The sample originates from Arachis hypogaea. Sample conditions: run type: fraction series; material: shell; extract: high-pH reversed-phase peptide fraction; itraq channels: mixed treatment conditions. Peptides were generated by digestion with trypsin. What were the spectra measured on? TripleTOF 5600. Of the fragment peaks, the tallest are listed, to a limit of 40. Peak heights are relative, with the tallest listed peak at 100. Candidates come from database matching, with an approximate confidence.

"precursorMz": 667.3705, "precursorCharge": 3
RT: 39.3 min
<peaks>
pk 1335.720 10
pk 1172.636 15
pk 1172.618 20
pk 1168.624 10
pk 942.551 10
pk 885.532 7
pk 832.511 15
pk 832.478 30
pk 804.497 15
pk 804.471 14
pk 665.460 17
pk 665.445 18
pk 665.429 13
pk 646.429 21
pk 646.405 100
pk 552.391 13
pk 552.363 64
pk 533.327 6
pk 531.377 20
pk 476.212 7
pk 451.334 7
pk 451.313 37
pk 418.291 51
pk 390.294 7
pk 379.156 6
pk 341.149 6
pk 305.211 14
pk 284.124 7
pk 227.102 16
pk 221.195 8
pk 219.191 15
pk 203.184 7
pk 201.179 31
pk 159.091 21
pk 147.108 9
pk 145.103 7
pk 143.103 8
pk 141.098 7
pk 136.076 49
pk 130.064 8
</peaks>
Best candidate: (+304.21)-LIDWPEGGYLTK(+304.21) (confidence 99%)
Precursor error: -17.1 ppm | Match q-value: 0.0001 | Neutral mass: 1999.090 Da | Order taken from the database: P5-E6
Marked peaks:
451.313 y1
552.363 y2
665.445 y3
885.532 y5
942.551 y6
418.291 b1
531.377 b2
646.405 b3
832.478 b4
1172.618 b8
390.294 a1
227.102 internal PE
284.124 internal PEG
136.076 imm Y
159.091 imm W
305.211 tag ion